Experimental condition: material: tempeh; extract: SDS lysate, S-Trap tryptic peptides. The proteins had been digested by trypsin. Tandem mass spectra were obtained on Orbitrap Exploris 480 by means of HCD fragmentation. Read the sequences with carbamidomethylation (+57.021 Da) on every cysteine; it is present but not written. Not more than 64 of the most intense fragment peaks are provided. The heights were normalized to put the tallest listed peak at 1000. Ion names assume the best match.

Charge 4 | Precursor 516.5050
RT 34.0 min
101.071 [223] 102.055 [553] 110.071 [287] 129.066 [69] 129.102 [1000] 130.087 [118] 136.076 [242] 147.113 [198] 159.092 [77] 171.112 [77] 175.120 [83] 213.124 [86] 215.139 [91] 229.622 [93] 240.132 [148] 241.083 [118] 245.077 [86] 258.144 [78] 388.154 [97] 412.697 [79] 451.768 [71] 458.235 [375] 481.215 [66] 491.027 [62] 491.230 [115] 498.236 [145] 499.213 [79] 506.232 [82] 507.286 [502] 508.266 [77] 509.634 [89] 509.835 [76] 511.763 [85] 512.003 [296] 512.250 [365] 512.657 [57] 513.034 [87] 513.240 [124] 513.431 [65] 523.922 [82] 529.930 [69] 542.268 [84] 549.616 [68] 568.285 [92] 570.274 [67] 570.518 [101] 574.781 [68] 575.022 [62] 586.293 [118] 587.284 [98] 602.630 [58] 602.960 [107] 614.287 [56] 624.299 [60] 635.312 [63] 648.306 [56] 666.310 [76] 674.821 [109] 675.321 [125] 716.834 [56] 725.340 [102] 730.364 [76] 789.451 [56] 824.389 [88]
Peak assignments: {"y1 +R": 175.12, "y4 +PGE": 458.24, "y4++": 229.62, "y5 +Q": 586.29, "y15+++": 602.63, "b2 +EK": 258.14, "b11++": 675.32, "b14+++ +KQP": 568.29, "b15+++ +G": 587.28, "b2-H2O": 240.13, "b5-H2O": 570.27, "b11-H2O++": 666.31, "b12-H2O++": 730.36, "a1": 102.06, "parent-H2O++++": 512.00, "parent-NH3++++": 512.25, "Imm-Q": 101.07, "y15+++ iso1": 602.96}
Proposed sequence: EKCGIEKENNFKQPGER (very likely)
Calculated mass: 2061.9902 Da
Explained intensity: 35%
Bonds covered: 7 of 16
Measured neutral mass: 2061.991 Da
Residues the ladder does not order: E1-K2, C3-F11